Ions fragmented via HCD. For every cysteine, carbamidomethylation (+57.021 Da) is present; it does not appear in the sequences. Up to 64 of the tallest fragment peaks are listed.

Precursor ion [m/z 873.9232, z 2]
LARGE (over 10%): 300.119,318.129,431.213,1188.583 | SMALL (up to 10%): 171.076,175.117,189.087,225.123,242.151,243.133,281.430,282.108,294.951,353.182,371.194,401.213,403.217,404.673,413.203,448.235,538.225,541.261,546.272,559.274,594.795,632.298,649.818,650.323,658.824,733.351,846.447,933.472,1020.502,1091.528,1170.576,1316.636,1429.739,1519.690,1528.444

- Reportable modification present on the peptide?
  None.

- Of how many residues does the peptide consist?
  A total of 17 residues.

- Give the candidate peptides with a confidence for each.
  STELQPASSLTSGSPER
Chance of being right: 99%

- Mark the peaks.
    171.076 b2-H2O
  175.117 y1
  189.087 b2
  225.123 int. EL-H2O
  242.151 int. LQ
  243.133 int. EL
  300.119 b3-H2O
  318.129 b3
  353.182 int. ELQ-H2O
  371.194 int. ELQ
  401.213 y3
  403.217 a4
  413.203 b4-H2O
  431.213 b4
  541.261 b5-H2O
  546.272 y11²⁺
  559.274 b5
  594.795 y12²⁺
  632.298 y6
  649.818 y13-H2O²⁺
  650.323 y13-NH3²⁺
  658.824 y13²⁺
  733.351 y7
  846.447 y8
  933.472 y9
  1020.502 y10
  1091.528 y11
  1170.576 y12-H2O
  1188.583 y12
  1316.636 y13
  1429.739 y14